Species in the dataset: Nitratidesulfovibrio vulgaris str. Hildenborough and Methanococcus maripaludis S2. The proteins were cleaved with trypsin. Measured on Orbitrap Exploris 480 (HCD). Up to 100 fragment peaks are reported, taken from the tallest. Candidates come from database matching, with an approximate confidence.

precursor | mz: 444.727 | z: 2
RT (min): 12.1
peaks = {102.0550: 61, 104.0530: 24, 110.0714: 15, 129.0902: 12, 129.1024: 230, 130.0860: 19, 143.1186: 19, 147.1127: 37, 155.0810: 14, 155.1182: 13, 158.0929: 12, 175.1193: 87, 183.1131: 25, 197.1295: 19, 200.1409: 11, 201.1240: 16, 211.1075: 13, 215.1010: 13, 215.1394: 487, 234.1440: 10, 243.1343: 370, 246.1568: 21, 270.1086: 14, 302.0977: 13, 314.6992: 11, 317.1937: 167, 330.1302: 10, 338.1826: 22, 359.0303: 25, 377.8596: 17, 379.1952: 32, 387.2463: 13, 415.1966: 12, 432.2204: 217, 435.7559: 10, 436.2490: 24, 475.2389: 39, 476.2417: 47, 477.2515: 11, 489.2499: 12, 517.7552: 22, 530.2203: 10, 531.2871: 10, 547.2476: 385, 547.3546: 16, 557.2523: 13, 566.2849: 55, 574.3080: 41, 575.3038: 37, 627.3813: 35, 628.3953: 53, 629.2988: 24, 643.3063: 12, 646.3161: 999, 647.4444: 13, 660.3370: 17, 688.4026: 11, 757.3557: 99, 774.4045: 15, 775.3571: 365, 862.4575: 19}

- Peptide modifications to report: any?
  None to report.

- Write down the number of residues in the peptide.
  The peptide has 8 residues.

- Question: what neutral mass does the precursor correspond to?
  Result 887.439 Da; calc: (m/z − 1.00728) × 2.

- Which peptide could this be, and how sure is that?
  LEVDDAAR [near certain]

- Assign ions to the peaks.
  175.12	y_1
246.16	y_2
317.19	y_3
432.22	y_4
547.25	y_5
646.32	y_6
775.36	y_7
243.13	b_2
158.09	y_1-17
415.20	y_4-17
530.22	y_5-17
757.36	y_7-18
215.14	a_2
215.10	int VD
302.10	int DDA
330.13	int VDD
102.06	imm E

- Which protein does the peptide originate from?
  Archaeal glutamate synthase [NADPH] (gltB, Q6M137, Methanococcus maripaludis), residues 448 to 455.

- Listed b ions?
  b2.

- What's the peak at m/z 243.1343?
  The peak at m/z 243.1343 is assigned to b_2, which represents the first 2 residues (LE), charge 1+.

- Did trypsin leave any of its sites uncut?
  Zero missed sites.